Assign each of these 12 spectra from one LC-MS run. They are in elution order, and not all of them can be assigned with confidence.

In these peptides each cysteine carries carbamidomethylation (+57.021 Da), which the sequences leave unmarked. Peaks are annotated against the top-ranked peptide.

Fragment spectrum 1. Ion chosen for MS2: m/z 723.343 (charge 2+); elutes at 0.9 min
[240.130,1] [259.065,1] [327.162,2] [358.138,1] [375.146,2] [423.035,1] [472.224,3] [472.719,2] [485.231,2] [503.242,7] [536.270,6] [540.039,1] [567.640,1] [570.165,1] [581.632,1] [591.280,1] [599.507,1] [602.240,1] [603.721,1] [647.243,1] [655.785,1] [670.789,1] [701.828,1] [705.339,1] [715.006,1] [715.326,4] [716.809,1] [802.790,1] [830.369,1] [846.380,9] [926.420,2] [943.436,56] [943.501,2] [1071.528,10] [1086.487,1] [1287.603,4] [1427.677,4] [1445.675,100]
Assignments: 846.38 = y7 | 943.44 = y8 +P | 472.22 = y8^2 | 1071.53 = y9 +K | 536.27 = y9^2 | 1287.60 = y11 +SE | 375.15 = b4 | 503.24 = b5 +K | 1086.49 = b10 | 926.42 = y8-17 | 485.23 = b5-18 | 1445.68 = precursor
Possible peptides: {"GTSEKPPTCQGQR": "strong, 90%"}
Intensity explained: 84%
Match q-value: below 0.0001
Neutral mass: 1444.671 Da

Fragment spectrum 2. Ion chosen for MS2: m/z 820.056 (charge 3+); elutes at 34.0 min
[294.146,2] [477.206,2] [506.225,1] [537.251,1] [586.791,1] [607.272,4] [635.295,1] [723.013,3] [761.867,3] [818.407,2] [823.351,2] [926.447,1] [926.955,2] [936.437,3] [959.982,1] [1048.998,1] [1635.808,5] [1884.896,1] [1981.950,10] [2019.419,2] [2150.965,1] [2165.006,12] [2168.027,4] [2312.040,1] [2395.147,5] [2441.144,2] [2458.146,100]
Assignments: 294.15 = y2 +M(ox)K | 506.23 = y4 +PD | 607.27 = y5 +T | 823.35 = y7 +TD | 936.44 = y8 +L | 537.25 = y9^2 +H | 586.79 = y10^2 +V | 1884.90 = y17 | 1981.95 = y18 +P | 723.01 = y20^3 +AN | 477.21 = b4 | 761.87 = b14^2 | 1635.81 = b15 +L | 818.41 = b15^2 | 926.45 = b17^2 +TD | 2165.01 = b20 +TPD | 2312.04 = b21 +M(ox) | 635.30 = b12-17^2 | 2458.15 = precursor | 926.96 = b17^2 iso1
Possible peptides: {"YQANPPKPTDSSVHLTDTPDM(ox)K": "strong, 90%"}
Intensity explained: 90%
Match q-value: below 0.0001
Neutral mass: 2457.146 Da

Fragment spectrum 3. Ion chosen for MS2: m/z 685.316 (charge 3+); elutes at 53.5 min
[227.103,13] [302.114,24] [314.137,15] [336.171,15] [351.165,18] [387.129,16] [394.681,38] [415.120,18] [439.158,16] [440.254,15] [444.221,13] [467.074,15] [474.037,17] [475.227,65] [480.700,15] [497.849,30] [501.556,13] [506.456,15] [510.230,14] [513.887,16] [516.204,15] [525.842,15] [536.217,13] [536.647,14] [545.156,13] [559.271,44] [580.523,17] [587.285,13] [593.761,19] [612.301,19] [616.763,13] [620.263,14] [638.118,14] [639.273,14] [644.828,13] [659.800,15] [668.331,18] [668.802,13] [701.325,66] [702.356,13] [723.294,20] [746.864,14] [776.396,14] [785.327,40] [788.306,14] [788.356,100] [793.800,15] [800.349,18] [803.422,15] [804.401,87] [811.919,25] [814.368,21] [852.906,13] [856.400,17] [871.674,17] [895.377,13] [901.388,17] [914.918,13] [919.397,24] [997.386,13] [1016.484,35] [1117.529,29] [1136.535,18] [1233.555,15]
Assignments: 475.23 = y4 | 701.33 = y6 +PE | 351.17 = y6^2 | 788.36 = y7 +S | 394.68 = y7^2 | 919.40 = y8 +M | 616.76 = y11^2 +PDT | 227.10 = b2 +EP | 901.39 = y8-18 | 804.40 = b7-18 | 1016.48 = b9-18 | 1117.53 = b10-18 | 559.27 = b10-18^2 | 387.13 = PEC internal
Possible peptides: {"EPTIHPFPDTMSPECPAK": "strong, 90%"}
Intensity explained: 41%
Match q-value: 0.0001
Neutral mass: 2052.926 Da

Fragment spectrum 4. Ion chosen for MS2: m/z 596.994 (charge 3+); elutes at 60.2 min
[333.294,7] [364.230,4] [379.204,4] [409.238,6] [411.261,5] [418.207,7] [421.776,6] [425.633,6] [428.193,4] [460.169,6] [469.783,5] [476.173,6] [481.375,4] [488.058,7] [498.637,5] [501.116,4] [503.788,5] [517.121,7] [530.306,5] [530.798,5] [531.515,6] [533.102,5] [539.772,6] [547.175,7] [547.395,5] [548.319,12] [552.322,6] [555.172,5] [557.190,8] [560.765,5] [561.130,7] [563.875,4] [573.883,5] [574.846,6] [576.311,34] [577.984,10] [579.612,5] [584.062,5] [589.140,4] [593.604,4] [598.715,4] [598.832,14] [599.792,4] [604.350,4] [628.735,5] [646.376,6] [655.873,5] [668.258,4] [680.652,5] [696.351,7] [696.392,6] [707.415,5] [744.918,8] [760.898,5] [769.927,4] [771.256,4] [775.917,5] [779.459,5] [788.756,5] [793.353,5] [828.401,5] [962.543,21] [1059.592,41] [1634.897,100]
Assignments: 707.42 = y6 | 962.54 = y9 +PSA | 1059.59 = y10 +P | 530.31 = y10^2 | 598.83 = y11^2 +H | 1634.90 = y15 | 646.38 = y12-18^2 | 576.31 = PDLIH internal
Possible peptides: {"GPPDLIHPPSARPPLPQ": "strong, 90%"}
Intensity explained: 42%
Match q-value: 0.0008
Neutral mass: 1787.960 Da

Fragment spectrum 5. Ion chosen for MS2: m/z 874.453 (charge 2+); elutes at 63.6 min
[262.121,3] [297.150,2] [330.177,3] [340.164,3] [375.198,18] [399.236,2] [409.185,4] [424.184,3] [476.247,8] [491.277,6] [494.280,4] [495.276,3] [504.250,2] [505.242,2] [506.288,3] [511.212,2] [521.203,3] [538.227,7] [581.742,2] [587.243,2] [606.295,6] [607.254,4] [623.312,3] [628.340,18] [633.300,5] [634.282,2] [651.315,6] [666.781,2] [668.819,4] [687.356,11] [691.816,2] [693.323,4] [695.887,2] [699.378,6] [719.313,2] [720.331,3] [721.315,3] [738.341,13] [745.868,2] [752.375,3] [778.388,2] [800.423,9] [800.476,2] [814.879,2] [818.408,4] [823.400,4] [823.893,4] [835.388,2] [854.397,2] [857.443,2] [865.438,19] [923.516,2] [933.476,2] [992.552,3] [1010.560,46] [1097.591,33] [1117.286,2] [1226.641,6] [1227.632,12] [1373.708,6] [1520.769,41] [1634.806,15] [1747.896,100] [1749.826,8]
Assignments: 491.28 = y5 | 628.34 = y6 +H | 699.38 = y7 +A | 800.42 = y8 +T | 1010.56 = y10 +PI | 1097.59 = y11 +S | 1226.64 = y12 +E | 1373.71 = y13 +F | 687.36 = y13^2 | 1520.77 = y14 +F | 1634.81 = y15 +N | 375.20 = b3 +INF | 651.32 = b5 +FE | 738.34 = b6 +S | 835.39 = b7 +P | 992.55 = y10-18 | 752.38 = y14-17^2 | 505.24 = b4-17 | 633.30 = b5-18 | 634.28 = b5-17 | 720.33 = b6-18 | 721.32 = b6-17 | 865.44 = precursor-18^2 | 1747.90 = precursor | 409.19 = NFF internal | 424.18 = FFE internal | 538.23 = NFFE internal
Possible peptides: {"INFFESPITAHSGSIK": "very strong, 99%"}
Intensity explained: 77%
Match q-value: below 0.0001
Neutral mass: 1746.891 Da

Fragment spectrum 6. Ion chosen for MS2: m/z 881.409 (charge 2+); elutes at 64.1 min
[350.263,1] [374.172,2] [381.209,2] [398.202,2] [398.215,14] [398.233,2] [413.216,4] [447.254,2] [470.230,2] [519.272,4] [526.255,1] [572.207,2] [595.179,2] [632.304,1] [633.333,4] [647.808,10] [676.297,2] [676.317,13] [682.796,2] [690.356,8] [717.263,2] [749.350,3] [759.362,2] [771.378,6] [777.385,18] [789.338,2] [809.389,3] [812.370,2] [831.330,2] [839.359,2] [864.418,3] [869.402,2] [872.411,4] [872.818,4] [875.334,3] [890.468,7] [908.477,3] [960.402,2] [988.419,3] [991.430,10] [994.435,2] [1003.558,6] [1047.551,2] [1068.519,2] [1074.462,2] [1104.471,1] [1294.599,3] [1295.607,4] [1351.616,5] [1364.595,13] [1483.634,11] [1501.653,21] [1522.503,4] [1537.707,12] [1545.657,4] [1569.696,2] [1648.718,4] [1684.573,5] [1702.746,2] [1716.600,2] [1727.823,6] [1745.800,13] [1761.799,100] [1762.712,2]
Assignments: 519.27 = y4 | 991.43 = y8 | 1364.60 = y11 +PFE | 682.80 = y11^2 | 1501.65 = y12 +H | 1648.72 = y13 +F | 398.22 = b3 +LFH | 771.38 = b6 +PFE | 1483.63 = y12-18 | 1569.70 = b13-18 | 872.41 = precursor-18^2 | 1761.80 = precursor | 374.17 = PFE internal
Possible peptides: {"LFHPFEPEMDACIR": "strong, 90%"}
Intensity explained: 49%
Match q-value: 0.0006
Neutral mass: 1760.803 Da

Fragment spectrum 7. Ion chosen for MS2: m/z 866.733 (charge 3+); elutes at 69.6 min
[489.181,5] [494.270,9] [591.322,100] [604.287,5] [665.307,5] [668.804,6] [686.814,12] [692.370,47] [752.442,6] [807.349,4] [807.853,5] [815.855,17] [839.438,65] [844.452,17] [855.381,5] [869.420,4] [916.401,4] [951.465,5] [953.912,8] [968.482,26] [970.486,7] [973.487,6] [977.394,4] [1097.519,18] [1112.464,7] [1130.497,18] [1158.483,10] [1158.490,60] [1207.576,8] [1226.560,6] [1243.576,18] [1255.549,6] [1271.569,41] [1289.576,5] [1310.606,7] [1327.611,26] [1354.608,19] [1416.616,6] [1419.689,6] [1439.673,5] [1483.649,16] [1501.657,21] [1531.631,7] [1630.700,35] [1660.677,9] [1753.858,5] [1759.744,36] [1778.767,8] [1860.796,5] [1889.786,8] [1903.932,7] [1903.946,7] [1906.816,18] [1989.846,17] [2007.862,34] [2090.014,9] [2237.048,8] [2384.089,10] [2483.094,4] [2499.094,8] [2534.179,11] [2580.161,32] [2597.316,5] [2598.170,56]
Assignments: 494.27 = y4 | 591.32 = y5 +P | 692.37 = y6 +T | 839.44 = y7 +F | 968.48 = y8 +E | 1097.52 = y9 +E | 1226.56 = y10 +E | 1327.61 = y11 +T | 1903.95 = y16 | 2090.01 = y18 +GE | 2237.05 = y19 +M(ox) | 2384.09 = y20 +M(ox) | 2499.09 = y21 +D | 1158.49 = b10 | 1271.57 = b11 +I | 686.81 = b12^2 +T | 1501.66 = b13 +E | 1630.70 = b14 +E | 815.86 = b14^2 | 1759.74 = b15 +E | 1906.82 = b16 +F | 953.91 = b16^2 | 2007.86 = b17 +T | 1207.58 = b11-64 | 1354.61 = b12-18 | 1483.65 = b13-18 | 807.35 = b14-17^2 | 1889.79 = b16-17 | 1989.85 = b17-18 | 1130.50 = a10 | 1243.58 = a11 | 2598.17 = precursor | 489.18 = TEEE internal | 807.85 = b14-17^2 iso1
Possible peptides: {"VDM(ox)M(ox)GEVHNLITEEEFTPGVYR": "very strong, 99%"}
Intensity explained: 78%
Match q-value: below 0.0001
Neutral mass: 2597.177 Da
Looks chimeric with: GLHILAFPSNQFGNQEPGTNSQIK [z=3] - 752.44 = b7 | 844.45 = y8 | 973.49 = y9 | 1419.69 = y13 | 1753.86 = b16

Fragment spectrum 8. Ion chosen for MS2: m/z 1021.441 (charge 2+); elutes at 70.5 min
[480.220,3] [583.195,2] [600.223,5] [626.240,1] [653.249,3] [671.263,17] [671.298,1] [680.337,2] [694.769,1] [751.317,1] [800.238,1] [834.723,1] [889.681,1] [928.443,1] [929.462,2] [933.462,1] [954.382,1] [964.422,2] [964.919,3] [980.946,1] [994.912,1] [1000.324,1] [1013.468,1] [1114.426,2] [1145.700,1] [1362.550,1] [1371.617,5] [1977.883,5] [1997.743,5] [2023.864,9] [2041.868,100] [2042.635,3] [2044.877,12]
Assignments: 480.22 = y4 | 680.34 = y6 +SL | 928.44 = y8 +FT | 1371.62 = y11 +PWC | 964.42 = y17^2 | 600.22 = b6 | 671.26 = b7 +A | 954.38 = b9 +PW | 1114.43 = b10 +C | 1362.55 = b12 +FT | 583.20 = b6-17 | 653.25 = b7-18 | 2041.87 = precursor | 964.92 = y17^2 iso1
Possible peptides: {"NPDGSEAPWCFTSLSAM(ox)R": "strong, 90%"}
Intensity explained: 74%
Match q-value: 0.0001
Neutral mass: 2040.867 Da

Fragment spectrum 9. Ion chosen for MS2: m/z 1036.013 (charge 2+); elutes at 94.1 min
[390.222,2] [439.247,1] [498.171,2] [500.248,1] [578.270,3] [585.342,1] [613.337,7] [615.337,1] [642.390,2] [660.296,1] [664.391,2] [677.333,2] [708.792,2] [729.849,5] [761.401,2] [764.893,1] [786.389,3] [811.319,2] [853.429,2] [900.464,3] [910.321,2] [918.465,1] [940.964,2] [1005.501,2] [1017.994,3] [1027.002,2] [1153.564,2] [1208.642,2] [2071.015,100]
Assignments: 853.43 = y9 | 1153.56 = y11 +HY | 729.85 = y14^2 +FGT | 786.39 = y15^2 +L | 500.25 = b4 | 613.34 = b5 +L | 918.47 = b8 +FGT | 900.46 = b8-18 | 1027.00 = precursor-18^2 | 2071.02 = precursor
Possible peptides: {"(pyro)-QIFQLFGTHYFSSGTLGGK": "weak, 60%"}
Neutral mass: 2070.011 Da

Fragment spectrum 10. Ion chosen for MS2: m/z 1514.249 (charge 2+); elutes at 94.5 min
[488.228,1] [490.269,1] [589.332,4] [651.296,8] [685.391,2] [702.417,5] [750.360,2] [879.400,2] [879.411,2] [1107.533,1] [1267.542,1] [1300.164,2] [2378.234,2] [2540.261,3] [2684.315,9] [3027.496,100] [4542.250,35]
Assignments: 488.23 = y5 | 651.30 = y6 +Y | 750.36 = y7 +V | 879.41 = y8 +E | 1107.53 = y10 +EV | 1267.54 = y11 +C | 490.27 = b4 | 589.33 = b5 +V | 702.42 = b6 +I | 2540.26 = b21 | 2684.32 = b23 +GS | 685.39 = b6-17 | 3027.50 = precursor
Possible peptides: {"YINVVIPGREEYLTLCEVEVYGSPLD": "strong, 90%"}
Intensity explained: 77%
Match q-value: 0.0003
Neutral mass: 3026.483 Da

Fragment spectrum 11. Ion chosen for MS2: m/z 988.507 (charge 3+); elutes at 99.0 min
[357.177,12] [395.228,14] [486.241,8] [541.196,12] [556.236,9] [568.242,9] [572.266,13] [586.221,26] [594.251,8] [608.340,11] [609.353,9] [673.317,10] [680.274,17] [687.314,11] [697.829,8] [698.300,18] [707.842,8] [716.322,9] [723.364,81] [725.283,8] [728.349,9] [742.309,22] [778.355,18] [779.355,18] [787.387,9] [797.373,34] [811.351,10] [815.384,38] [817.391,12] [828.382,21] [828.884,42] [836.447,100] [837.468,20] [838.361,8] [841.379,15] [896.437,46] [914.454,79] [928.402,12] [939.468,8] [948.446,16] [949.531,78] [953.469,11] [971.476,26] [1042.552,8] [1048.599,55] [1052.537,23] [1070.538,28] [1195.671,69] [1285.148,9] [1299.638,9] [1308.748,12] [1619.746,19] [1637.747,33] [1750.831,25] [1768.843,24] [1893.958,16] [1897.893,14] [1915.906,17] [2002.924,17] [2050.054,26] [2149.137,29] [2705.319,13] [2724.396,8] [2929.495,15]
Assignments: 395.23 = y3 +FTK | 608.34 = y5 +NV | 723.36 = y6 +D | 836.45 = y7 +I | 949.53 = y8 +L | 1048.60 = y9 +V | 1195.67 = y10 +F | 1308.75 = y11 +I | 1893.96 = y16 | 2050.05 = y18 +GV | 2149.14 = y19 +V | 357.18 = b3 +QID | 572.27 = b6 +AGS | 716.32 = b8 +GS | 815.38 = b9 +V | 914.45 = b10 +V | 971.48 = b11 +G | 1070.54 = b12 +V | 1768.84 = b18 | 1915.91 = b19 +F | 2705.32 = y26-17 | 698.30 = b8-18 | 797.37 = b9-18 | 896.44 = b10-18 | 953.47 = b11-18 | 1052.54 = b12-18 | 1637.75 = b17-18 | 1750.83 = b18-18 | 1897.89 = b19-18 | 787.39 = a9 | 1042.55 = a12
Possible peptides: {"QIDAGSGSVVGVNNNNEIFVLIDNVFTK": "very strong, 99%"}
Intensity explained: 68%
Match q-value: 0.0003
Neutral mass: 2962.499 Da

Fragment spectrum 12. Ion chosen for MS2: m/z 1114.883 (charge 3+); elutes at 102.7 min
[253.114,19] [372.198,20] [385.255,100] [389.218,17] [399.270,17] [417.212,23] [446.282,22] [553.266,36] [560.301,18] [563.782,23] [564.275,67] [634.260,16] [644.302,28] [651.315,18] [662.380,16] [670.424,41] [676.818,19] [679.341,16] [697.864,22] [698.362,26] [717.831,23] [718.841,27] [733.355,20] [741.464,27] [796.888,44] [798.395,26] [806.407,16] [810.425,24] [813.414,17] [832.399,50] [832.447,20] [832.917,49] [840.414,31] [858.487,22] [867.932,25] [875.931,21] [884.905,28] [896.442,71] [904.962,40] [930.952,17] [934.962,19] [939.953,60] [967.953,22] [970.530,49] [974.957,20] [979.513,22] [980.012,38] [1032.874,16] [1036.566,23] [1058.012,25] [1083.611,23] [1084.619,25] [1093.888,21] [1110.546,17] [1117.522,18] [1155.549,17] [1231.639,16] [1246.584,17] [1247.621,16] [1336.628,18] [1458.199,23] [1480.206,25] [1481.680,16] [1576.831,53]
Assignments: 385.26 = y3 +LPR | 670.42 = y6 +ATI | 741.46 = y7 +A | 970.53 = y9 +ND | 1083.61 = y10 +I | 840.41 = y16^2 | 875.93 = y17^2 +A | 718.84 = b12^2 | 796.89 = b14^2 +VG | 832.40 = b15^2 +A | 867.93 = b16^2 +A | 896.44 = b17^2 +G | 939.95 = b18^2 +S | 930.95 = b18-18^2 | 417.21 = LM(ox)VG internal | 1084.62 = y10 iso1
Possible peptides: {"ALQLDFYHTSLM(ox)VGAAGSAYM(ox)INDAATILPR": "strong, 90%"}
Intensity explained: 36%
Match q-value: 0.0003
Neutral mass: 3341.627 Da

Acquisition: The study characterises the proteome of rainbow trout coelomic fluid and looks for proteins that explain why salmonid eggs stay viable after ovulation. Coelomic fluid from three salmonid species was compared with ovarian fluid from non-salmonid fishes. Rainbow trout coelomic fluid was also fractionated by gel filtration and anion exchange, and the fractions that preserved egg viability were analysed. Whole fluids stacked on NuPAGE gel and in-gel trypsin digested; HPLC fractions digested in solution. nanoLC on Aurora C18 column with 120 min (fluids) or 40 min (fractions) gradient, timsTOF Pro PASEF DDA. The proteins had been digested by trypsin. Acquired on timsTOF Pro.